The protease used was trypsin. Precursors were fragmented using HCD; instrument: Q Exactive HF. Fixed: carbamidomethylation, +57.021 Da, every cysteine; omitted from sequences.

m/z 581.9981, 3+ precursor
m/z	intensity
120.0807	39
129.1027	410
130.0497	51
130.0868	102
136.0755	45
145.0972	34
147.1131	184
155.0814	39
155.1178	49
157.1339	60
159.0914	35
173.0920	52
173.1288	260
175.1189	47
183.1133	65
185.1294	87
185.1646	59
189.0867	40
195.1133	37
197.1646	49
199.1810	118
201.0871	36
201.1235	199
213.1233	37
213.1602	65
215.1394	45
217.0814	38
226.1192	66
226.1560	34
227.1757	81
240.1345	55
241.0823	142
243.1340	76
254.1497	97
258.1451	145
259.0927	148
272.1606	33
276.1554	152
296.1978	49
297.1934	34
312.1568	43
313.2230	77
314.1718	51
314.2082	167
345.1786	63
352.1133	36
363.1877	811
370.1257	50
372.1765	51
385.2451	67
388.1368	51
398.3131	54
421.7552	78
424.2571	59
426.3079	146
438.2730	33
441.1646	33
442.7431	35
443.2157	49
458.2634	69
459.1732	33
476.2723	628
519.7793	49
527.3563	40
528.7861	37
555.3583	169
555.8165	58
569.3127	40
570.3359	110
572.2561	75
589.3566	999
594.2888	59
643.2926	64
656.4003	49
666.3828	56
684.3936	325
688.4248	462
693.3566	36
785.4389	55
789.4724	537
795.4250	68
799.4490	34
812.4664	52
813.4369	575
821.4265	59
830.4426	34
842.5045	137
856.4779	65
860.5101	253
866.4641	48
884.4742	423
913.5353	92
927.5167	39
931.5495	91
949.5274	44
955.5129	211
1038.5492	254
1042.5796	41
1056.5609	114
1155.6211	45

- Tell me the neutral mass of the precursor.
  Multiplying (m/z − 1.00728) by 3 gives a neutral mass of 1742.972 Da.

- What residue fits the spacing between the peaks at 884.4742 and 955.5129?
  For a gap of 71.0387, the match is alanine (A), with residue mass 71.0371.

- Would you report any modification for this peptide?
  No.

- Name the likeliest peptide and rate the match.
  KLALEEEAATVLISEK, probability 99%

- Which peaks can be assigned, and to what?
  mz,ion
589.3566,y5
363.1877,y3
476.2723,y4
813.4369,b7
789.4724,y7
688.4248,y6
884.4742,b8
129.1027,y1-H2O
684.3936,b6
173.1288,int TV-CO
1038.5492,b10-H2O
860.5101,y8
955.5129,b9
201.1235,int TV
147.1131,y1
314.2082,int TVL
276.1554,y2
259.0927,int EE
426.3079,b4
258.1451,y2-H2O
241.0823,int EE-H2O
842.5045,y8-H2O
199.1810,int LI-CO
1056.5609,b10
130.0868,y1-NH3
254.1497,int ATV-H2O
913.5353,y9-H2O
931.5495,y9
185.1294,int LA
227.1757,int LI
421.7552,y8-H2O²⁺
313.2230,b3
243.1340,int LE
458.2634,y4-H2O
795.4250,b7-H2O
385.2451,int ATVL
183.1133,int TV-H2O
213.1602,int VL
856.4779,a8
345.1786,y3-H2O
157.1339,int LA-CO
185.1646,int VL-CO
666.3828,b6-H2O
785.4389,a7
398.3131,a4
173.0920,y3-H2O²⁺
314.1718,int ALE
372.1765,int LEE
388.1368,int EEE
370.1257,int EEE-H2O
296.1978,b3-NH3
443.2157,int ALEE
656.4003,a6
519.7793,b10-H2O²⁺
866.4641,b8-H2O
215.1394,int LE-CO
1155.6211,b11
1042.5796,y10-H2O
569.3127,b11-H2O²⁺
189.0867,int SE-CO
927.5167,a9
217.0814,int SE
528.7861,b10²⁺
201.0871,int EA
442.7431,b8²⁺
459.1732,int EEEA
272.1606,int ATV

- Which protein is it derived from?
  Titin (A0A480SN35), residues 27782 to 27797; the same sequence is also encoded elsewhere (other genes: 19).

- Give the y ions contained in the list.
  y1, y2, y3, y4, y5, y6, y7, y8 and y9.

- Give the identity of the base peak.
  The signal at m/z 589.3566 is annotated y5: the last 5 residues (LISEK), charge 1+.

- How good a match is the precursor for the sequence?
  The deviation from the calculated m/z of 581.9961 is +3.4 ppm.